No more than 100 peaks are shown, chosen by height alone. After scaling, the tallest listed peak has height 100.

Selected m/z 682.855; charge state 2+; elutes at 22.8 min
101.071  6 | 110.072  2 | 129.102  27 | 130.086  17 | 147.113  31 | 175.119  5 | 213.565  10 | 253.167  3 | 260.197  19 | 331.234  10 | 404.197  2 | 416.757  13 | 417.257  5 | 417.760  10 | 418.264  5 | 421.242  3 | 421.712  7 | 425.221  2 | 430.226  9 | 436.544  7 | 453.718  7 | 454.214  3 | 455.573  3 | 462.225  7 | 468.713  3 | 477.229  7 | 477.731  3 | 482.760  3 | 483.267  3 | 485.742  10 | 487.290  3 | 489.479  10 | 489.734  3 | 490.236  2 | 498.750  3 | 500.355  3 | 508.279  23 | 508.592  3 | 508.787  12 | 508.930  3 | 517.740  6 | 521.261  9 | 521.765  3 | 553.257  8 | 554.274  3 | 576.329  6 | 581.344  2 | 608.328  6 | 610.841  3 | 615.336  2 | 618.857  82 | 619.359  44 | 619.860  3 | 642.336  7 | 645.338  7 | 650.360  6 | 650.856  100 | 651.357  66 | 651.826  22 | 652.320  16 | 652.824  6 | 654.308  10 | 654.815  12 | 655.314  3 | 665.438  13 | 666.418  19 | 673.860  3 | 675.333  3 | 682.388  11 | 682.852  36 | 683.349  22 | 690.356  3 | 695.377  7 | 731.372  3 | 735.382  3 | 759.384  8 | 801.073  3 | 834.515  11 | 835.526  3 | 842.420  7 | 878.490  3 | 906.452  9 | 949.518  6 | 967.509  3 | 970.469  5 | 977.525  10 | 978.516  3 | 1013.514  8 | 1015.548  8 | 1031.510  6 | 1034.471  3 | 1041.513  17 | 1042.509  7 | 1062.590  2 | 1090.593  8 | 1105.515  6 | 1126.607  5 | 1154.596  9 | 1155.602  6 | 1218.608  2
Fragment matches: y1 (147.11), y2 (260.20), y3 (331.23), b5 (645.34), b6 (759.38), b7^2+ (453.72), b8 (1034.47), b8^2+ (517.74), b9 (1105.52), b9^2+ (553.26), b10 (1218.61), y1-H2O (129.10), y1-NH3 (130.09), b2-NH3 (253.17), b5-CH4SO (581.34), b7-CH4SO (842.42), b9-CH4SO (1041.51), b10-CH4SO (1154.60), precursor-CH4SO^2+ (650.86), precursor^2+ (682.85), imm(Q) (101.07), precursor-CH4SO^2+ isotope (651.36), precursor^2+ isotope (683.35), b9-CH4SO isotope (1042.51), b10-CH4SO isotope (1155.60)
Matches:
1. LRM[Oxidation]EVNM[Oxidation]QALK (secure, 99%)
Theoretical neutral mass: 1363.6952 Da | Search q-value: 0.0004 | Protein: Myosin motor domain-containing protein (DPMN_026642, A0A9D4RDQ0)

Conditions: This sample is of Dreissena polymorpha origin. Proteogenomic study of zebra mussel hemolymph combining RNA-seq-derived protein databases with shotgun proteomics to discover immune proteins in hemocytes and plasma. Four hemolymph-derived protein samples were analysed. The proteins were cleaved with trypsin. Spectra from Q Exactive.